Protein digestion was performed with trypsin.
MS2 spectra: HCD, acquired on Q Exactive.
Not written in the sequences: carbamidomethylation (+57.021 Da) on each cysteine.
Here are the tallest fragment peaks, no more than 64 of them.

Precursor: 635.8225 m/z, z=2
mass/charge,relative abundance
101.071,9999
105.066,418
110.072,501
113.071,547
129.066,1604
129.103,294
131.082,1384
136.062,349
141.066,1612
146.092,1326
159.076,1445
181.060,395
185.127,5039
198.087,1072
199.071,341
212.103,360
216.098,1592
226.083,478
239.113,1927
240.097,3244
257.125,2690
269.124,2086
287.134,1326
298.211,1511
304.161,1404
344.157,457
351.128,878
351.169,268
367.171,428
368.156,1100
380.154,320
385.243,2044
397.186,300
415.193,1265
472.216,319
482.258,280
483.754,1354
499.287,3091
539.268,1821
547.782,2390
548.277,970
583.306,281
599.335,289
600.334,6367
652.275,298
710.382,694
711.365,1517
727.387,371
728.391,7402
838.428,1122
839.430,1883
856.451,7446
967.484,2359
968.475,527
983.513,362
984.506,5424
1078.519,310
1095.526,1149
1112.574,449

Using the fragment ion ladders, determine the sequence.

Precursor m/z 635.8225, charge 2+, neutral mass 1269.630 Da.

Take water plus a proton (19.018) as the start and read the y series from the C-terminus:
y1 185.127: +166.109 = R(+10.01)
y2 298.211: +113.084 = L/I
y3 385.243: +87.032 = S
y4 499.287: +114.044 = N
y5 600.334: +101.047 = T
y6 728.391: +128.057 = Q
y7 856.451: +128.060 = Q
y8 984.506: +128.055 = Q
y9 1112.574: +128.068 = Q
How far from the last y ion to MH+? 158.06 = perhaps A + S, or G + T (order unknown)

b ladder from the N-terminus, baseline proton = 1.007:
b2 159.076: +158.069 = perhaps A + S, or G + T (order unknown)
b3 287.134: +128.058 = Q
b4 415.193: +128.059 = Q

Sequence with mass gaps: [gap 158.069]QQQQTNSLR(+10). I and L are not distinguished.

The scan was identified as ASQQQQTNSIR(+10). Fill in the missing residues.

The gap of 158.069 is AS, calculated 158.069.
The peptide's calculated mass is 1269.630 Da.

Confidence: almost certain
Assigned peaks: immonium Q 101.071, a2 131.082, b2-H2O 141.066, b2 159.076, y1 185.127, internal SQ-H2O 198.087, internal SQ 216.098, internal QQ 257.125, b3-H2O 269.124, b3 287.134, y2 298.211, internal SQQ 344.157, y3 385.243, b4-H2O 397.186, b4 415.193, internal SQQQ 472.216, y4-NH3 482.258, y8-H2O++ 483.754, y4 499.287, y9-H2O++ 547.782, y9-NH3++ 548.277, y5-NH3 583.306, y5 600.334, y6-H2O 710.382, y6-NH3 711.365, y6 728.391, y7-NH3 839.430, y7 856.451, y8-NH3 967.484, y8 984.506, y9 1112.574